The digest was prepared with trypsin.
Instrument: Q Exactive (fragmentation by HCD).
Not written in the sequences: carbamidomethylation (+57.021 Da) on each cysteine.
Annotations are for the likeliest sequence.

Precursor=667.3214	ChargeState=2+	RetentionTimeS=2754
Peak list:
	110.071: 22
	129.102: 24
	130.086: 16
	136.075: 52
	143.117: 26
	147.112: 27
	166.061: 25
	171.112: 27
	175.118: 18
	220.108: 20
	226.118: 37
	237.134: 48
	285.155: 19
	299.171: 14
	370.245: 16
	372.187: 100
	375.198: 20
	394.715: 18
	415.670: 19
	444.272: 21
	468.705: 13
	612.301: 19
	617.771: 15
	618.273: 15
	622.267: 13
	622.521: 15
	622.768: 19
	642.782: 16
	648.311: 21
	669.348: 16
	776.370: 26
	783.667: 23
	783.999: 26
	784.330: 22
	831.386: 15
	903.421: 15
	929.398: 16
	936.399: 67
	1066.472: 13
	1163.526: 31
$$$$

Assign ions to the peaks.
a2	143.12
b2	171.11
y1	175.12
b4	285.16
AGGI internal	299.17
y3	375.20
y7^2+	468.71
y5	648.31
y6	776.37
y7	936.40
y10	1163.53

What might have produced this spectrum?
* VAGGICQCLAER (confidence 99%)

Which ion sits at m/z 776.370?
The peak at m/z 776.370 is assigned to y6, which represents the last 6 residues (QCLAER), charge 1+.

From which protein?
Pulmonary surfactant-associated protein B (SFTPB, P07988), residues 241 to 252.